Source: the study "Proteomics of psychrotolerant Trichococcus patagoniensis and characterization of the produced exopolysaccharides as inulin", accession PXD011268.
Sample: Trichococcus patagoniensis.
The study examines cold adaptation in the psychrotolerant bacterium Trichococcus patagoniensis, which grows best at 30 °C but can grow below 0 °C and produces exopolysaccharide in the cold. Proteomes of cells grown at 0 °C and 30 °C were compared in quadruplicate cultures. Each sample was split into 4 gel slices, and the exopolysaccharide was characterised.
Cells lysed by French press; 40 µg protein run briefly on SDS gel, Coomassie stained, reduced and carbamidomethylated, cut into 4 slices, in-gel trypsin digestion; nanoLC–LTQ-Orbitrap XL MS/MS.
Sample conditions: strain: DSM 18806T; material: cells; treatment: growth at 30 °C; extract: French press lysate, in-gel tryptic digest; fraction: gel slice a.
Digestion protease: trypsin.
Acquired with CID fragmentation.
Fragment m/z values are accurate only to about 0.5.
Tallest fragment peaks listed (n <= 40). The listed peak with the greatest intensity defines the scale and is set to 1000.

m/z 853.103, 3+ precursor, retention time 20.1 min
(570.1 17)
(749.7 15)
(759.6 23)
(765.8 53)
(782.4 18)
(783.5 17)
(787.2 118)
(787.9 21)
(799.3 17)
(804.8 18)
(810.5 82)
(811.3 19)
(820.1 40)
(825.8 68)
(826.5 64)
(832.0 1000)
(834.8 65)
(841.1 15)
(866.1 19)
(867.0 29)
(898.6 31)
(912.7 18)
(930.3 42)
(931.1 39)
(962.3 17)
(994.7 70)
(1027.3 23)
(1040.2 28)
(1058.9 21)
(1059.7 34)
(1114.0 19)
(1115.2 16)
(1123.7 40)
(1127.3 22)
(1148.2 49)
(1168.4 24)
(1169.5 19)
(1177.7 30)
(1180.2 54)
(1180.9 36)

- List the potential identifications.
  VVLEEKKPM[+15.9949]M[+15.9949]TAKEEISNYTGK, very high, 99%

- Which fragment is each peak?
  787.2 y20+++ | 826.5 b7 | 930.3 y16++ | 1040.2 y9 | 1058.9 y18++ | 1177.7 b20++ | 1180.2 y20++

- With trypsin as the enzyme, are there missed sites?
  Missed cleavages: 2; C-terminal to K6 and K13.

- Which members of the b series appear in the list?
  b7 and b20.

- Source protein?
  Aldehyde-alcohol dehydrogenase (C8U37_1337, A0A2T5I843), residues 6 to 27.

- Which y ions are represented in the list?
  y9, y16, y18 and y20.